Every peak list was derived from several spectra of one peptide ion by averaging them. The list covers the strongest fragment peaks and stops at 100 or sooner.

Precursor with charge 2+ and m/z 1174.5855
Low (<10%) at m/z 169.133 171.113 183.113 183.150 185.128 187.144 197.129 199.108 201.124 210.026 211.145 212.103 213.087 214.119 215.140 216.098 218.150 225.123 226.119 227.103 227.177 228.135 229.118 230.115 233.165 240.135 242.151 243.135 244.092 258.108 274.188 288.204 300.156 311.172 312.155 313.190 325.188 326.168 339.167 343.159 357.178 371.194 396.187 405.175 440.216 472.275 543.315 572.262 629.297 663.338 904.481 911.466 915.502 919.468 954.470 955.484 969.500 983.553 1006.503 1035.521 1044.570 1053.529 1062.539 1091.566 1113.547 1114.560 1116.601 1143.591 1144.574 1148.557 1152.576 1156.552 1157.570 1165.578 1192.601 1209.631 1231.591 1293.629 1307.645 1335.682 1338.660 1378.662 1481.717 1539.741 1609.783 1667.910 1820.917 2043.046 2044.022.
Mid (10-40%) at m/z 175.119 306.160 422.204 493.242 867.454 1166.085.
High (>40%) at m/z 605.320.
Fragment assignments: 175.119 = y1+, 306.160 = y2+, 572.262 = y4+, 867.454 = y7+, 1209.631 = y9+, 919.468 = y15++, 339.167 = b3+, 440.216 = b4+, 1481.717 = b13+, 1192.601 = y9-NH3+, 1820.917 = y15-NH3+, 1053.529 = y18-NH3++, 422.204 = b4-H2O+, 493.242 = b5-H2O+, 1006.503 = b10-H2O+, 311.172 = a3+, 1165.578 = prec-H2O++, 1166.085 = prec-NH3++, 240.135 = APA internal, 629.297 = PATMID internal
Proposed peptide: Q(-17.03)NLTAPATMIDWRPVVHEMR (prob. 90%)
Elemental formula: C103H162N30O29S2 | Share of listed intensity explained: 30% | Cleavages seen: 8 of 19 | Protein match: Xaa-Pro aminopeptidase (pepP, P15034) | Position in protein: 155-174

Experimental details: The specimen is from Escherichia coli. Fragmentation | HCD.